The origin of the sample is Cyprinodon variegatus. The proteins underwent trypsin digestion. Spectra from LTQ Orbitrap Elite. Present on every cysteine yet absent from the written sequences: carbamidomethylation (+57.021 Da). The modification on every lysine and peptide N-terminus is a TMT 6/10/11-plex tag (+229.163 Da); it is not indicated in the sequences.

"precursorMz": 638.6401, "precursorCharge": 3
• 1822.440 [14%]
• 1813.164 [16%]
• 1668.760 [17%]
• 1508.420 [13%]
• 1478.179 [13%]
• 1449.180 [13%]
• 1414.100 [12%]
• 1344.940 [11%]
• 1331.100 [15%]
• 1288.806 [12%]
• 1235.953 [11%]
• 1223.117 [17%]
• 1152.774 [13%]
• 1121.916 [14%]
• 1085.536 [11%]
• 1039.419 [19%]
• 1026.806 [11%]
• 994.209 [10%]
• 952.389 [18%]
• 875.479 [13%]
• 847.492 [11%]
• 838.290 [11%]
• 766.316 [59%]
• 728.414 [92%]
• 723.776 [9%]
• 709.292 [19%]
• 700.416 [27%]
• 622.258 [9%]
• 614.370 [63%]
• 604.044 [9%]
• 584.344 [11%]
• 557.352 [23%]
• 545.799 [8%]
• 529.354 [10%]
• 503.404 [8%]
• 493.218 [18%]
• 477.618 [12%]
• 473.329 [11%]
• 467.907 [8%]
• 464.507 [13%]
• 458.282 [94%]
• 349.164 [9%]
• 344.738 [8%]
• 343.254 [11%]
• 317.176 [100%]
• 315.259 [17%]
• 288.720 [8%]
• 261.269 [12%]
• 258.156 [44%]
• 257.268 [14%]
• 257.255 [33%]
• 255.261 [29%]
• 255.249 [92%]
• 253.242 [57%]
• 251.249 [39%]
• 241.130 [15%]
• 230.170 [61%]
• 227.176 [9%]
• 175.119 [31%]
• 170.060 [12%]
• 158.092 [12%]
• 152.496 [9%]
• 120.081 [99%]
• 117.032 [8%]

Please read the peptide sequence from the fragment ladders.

The precursor is at m/z 638.6401, its charge is 3+, and its neutral mass is 1912.898 Da.

y series, C-terminal residue first, counted from water plus a proton (19.018):
y1 175.119: +156.101 = R
y? 493.218: +318.099 = a gap, left open
y? 622.258: +129.040 = E
y? 709.292: +87.034 = S
y? 766.316: +57.024 = G
y? 952.389: +186.073 = W
y? 1039.419: +87.030 = S
Going from the last y ion to the whole peptide (MH+): 874.49 = a gap, left open

The b ladder begins at 1.007 (a proton) and is read from the N-terminus:
b1 343.254: +342.247 = L/I with the terminal +229.16
b2 458.282: +115.028 = D
b3 557.352: +99.070 = V
b4 614.370: +57.018 = G
b5 728.414: +114.044 = N
b6 875.479: +147.065 = F

Result: LDVGNFSWGSE(318.099 Da)R, incomplete where a mass is shown. L stands for leucine or isoleucine, which have the same mass.

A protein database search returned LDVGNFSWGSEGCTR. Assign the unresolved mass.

318.099 Da is GC(cam)T, whose residues add up to 318.100.
The whole peptide comes to 1912.894 Da, against 1912.898 measured.

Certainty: 0.99
Assignments: 175.119 [y1]; 493.218 [y4]; 622.258 [y5]; 709.292 [y6]; 766.316 [y7]; 952.389 [y8]; 1039.419 [y9]; 343.254 [b1]; 458.282 [b2]; 557.352 [b3]; 614.370 [b4]; 728.414 [b5]; 875.479 [b6]; 158.092 [y1-NH3]; 258.156 [y2-H2O]; 315.259 [a1]; 529.354 [a3]; 700.416 [a5]; 847.492 [a6]; 120.081 [imm. F]; 230.170 [cleaved tag]